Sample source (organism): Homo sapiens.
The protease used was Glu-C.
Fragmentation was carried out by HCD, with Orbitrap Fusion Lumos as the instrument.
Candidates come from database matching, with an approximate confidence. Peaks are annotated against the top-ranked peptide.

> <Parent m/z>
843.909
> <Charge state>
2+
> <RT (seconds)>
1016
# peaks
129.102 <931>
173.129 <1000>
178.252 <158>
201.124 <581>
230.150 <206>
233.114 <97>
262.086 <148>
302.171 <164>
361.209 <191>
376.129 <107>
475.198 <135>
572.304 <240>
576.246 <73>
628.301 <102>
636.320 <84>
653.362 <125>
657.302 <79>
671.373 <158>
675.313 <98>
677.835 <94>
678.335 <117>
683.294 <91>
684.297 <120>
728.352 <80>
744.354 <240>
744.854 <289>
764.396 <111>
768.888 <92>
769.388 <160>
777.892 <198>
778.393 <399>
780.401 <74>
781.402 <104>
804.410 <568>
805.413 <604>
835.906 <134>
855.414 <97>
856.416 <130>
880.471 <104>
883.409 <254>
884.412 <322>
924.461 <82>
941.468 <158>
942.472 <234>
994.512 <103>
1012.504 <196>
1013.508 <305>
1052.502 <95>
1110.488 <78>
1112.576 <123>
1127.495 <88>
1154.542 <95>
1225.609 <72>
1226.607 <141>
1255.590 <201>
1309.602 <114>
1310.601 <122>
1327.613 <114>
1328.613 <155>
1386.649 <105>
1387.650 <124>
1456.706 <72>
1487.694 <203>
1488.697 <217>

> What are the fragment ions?
233.114 -> y2, 361.209 -> y3, 636.320 -> y6, 804.410 -> y8, 941.468 -> y9, 1012.504 -> y10, 1225.609 -> y12, 201.124 -> b2, 302.171 -> b3, 576.246 -> b5, 675.313 -> b6, 883.409 -> b8, 657.302 -> b6-H2O, 173.129 -> a2, 855.414 -> a8, 376.129 -> int(TC[+57.0215]N), 475.198 -> int(TC[+57.0215]NV), 572.304 -> int(PASSTK)

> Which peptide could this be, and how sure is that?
{"SITC[+57.0215]NVAHPASSTKVD": "85%", "TVTC[+57.0215]NVAHPASSTKVD": "5%"}

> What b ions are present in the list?
b2, b3, b5, b6 and b8.